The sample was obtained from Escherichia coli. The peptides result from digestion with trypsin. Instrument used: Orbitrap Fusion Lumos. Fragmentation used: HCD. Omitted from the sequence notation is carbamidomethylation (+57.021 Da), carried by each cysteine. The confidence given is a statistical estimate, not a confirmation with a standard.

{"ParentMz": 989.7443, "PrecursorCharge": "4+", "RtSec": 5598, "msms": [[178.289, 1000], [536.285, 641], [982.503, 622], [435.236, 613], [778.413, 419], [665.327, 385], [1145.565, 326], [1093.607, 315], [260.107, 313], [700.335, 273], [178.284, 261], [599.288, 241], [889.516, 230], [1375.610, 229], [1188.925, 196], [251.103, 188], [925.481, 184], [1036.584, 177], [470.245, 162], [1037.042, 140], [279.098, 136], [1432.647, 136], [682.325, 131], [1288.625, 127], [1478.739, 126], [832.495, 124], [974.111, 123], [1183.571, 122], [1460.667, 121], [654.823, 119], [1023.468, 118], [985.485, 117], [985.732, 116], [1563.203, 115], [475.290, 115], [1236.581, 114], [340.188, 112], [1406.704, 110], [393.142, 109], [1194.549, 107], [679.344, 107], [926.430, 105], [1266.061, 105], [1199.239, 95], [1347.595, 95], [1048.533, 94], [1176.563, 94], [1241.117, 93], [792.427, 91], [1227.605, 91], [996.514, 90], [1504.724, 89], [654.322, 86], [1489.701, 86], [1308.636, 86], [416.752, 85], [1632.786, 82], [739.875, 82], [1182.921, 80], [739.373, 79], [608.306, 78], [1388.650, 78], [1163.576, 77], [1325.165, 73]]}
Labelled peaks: nothing assigned
Top hit: unknown